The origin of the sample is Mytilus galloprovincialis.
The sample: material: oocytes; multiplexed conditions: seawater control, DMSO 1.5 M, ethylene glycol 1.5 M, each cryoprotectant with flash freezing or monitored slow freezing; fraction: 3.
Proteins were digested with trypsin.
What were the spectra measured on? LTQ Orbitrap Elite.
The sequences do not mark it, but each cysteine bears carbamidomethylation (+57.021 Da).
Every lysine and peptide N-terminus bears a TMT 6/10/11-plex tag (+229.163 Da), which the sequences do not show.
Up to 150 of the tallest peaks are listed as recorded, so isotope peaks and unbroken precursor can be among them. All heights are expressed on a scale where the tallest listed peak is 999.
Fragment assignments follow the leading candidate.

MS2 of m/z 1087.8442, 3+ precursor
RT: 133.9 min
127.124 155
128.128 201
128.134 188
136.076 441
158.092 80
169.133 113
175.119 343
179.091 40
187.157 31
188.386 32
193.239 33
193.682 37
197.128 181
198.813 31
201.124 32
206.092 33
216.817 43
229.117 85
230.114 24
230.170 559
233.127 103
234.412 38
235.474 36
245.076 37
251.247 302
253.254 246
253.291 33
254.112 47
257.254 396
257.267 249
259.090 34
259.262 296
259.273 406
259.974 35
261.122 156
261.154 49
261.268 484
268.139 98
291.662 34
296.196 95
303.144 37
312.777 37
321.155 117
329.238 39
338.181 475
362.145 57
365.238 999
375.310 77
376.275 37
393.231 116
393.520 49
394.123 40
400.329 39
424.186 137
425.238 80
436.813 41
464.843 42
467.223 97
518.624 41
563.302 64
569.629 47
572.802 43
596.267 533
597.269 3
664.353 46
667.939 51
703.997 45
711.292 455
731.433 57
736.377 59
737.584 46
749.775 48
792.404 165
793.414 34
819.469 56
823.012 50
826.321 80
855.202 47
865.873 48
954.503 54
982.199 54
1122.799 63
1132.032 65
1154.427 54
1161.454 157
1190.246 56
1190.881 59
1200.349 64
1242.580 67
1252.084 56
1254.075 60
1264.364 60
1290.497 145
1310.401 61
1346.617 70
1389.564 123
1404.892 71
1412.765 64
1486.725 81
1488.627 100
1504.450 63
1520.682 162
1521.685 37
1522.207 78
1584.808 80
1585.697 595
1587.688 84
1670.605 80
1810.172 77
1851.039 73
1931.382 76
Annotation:
127.124 → reporter ion
128.128 → reporter ion
128.134 → reporter ion
136.076 → immonium Y
158.092 → y1-NH3
175.119 → y1
230.170 → tag ion
296.196 → internal PVV
321.155 → y2-NH3
338.181 → y2
365.238 → a1
393.231 → b1
394.123 → internal YDD
424.186 → internal PYY
425.238 → internal PVVE
467.223 → y3
563.302 → b3-CH4SO
596.267 → y4
597.269 → y4 13C
711.292 → y5
792.404 → b5-CH4SO
793.414 → b5-CH4SO 13C
826.321 → y6
1161.454 → y9
1290.497 → y10
1389.564 → y11
1488.627 → y12
1585.697 → y13
Proposed peptide: YM(ox)STQQRPYYLPVVEATYDDEEYR (almost certain)
Chemical formula: C143[13C]4H214N33[15N]O48S
Monoisotopic mass: 3260.5175 Da
Precursor mass error: -2.1 ppm
Share of listed intensity explained: 49%
Neutral mass: 3260.511 Da
Residues the ladder does not order: M2-L11, A16-Y18